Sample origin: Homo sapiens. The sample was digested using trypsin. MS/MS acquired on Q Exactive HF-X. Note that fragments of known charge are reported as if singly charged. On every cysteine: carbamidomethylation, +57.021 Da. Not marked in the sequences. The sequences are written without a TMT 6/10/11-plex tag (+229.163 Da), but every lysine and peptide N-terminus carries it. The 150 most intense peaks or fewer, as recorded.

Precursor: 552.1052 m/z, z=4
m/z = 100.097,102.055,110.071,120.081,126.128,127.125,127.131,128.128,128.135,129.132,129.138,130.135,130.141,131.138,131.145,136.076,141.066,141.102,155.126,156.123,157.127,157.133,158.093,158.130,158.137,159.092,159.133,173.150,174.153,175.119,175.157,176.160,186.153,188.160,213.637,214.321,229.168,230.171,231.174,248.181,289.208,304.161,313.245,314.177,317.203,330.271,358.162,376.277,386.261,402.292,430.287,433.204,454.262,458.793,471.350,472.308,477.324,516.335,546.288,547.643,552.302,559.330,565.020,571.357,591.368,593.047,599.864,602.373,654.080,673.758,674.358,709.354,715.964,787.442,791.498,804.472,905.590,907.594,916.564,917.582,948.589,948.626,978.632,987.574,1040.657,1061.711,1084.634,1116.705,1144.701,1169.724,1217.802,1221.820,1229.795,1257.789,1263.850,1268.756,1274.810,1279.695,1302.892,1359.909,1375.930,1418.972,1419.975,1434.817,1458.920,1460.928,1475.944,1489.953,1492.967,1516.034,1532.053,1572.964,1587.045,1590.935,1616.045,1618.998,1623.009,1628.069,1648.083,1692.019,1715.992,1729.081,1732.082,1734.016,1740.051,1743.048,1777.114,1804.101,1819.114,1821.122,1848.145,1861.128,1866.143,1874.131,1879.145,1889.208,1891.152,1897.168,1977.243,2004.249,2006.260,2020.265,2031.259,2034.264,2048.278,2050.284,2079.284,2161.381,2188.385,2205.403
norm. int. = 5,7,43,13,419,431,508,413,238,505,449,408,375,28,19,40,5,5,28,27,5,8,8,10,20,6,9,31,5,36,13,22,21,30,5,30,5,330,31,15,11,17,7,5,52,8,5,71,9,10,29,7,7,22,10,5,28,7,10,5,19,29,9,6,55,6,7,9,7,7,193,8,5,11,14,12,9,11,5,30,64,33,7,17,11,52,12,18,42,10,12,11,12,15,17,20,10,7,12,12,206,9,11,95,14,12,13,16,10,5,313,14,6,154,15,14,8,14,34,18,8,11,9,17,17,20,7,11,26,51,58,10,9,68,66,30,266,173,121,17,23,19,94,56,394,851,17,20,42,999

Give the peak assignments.
imm. E at 102.055 | reporter ion at 126.128 | reporter ion at 127.125 | reporter ion at 127.131 | reporter ion at 128.128 | reporter ion at 128.135 | reporter ion at 129.132 | reporter ion at 129.138 | reporter ion at 130.135 | reporter ion at 130.141 | reporter ion at 131.138 | reporter ion at 131.145 | cleaved tag at 230.171 | cleaved tag M+1 at 231.174 | a1 at 289.208 | b1 at 317.203 | y1 at 376.277 | a2 at 402.292 | b2 at 430.287 | y2 at 477.324 | b3 at 559.330 | y3 at 591.368 | b4 at 674.358 | b5 at 787.442 | y4 at 948.626 | y5 at 1061.711 | a6 at 1116.705 | b6 at 1144.701 | a7 at 1229.795 | b7 at 1257.789 | y6 at 1418.972 | y6 M+1 at 1419.975 | y7 at 1532.053 | b9 at 1729.081 | y10 at 1889.208 | parent at 2205.403

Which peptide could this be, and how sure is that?
* SLEDLKLKNTK	confident, 99%

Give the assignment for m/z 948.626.
m/z 948.626 is labelled y4, which refers to the last 4 residues (KNTK), charge 1+.

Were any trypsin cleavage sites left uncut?
missed=2; after K6 and K8.

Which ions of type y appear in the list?
y1, y2, y3, y4, y5, y6, y7 and y10.

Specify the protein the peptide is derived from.
Desmoplakin (DSP, P15924), residues 1023 to 1033.